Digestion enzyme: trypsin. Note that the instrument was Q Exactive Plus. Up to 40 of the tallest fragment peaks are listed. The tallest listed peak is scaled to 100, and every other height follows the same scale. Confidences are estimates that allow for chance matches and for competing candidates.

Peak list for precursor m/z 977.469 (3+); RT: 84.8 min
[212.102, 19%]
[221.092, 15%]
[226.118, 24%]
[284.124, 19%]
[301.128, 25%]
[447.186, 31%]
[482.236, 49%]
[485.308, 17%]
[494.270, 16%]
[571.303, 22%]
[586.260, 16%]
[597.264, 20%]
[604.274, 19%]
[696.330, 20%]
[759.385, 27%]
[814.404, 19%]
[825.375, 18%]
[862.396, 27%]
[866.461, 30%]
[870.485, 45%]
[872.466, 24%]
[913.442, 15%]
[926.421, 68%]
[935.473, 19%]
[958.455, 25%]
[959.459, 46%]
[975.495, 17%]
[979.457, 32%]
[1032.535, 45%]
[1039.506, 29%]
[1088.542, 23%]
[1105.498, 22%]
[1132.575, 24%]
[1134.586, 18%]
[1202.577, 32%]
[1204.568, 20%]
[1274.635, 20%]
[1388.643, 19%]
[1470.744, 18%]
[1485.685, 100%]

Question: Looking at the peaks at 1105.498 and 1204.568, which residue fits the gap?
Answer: The separation is 99.070, consistent with valine (V) at residue mass 99.068.

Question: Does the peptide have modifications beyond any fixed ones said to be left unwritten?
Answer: No, none.

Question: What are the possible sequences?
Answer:
1. YGAPGGTPQEFVLQPGEYITEVDGSYR, very high

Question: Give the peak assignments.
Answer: PGG internal 212.102; b2 221.092; PQ internal 226.118; PGE internal 284.124; PGEY internal 447.186; y4 482.236; b7-H2O 586.260; y5 597.264; b7 604.274; y6 696.330; y7 825.375; y8 926.421; y9 1039.506; b11 1105.498; y10 1202.577; b12 1204.568; y12 1388.643; y13 1485.685

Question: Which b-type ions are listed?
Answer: b2, b7, b11 and b12.

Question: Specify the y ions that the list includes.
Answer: y4, y5, y6, y7, y8, y9, y10, y12 and y13.

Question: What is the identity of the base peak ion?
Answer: m/z 1485.685: y13, the last 13 residues (PGEYITEVDGSYR), charge 1+.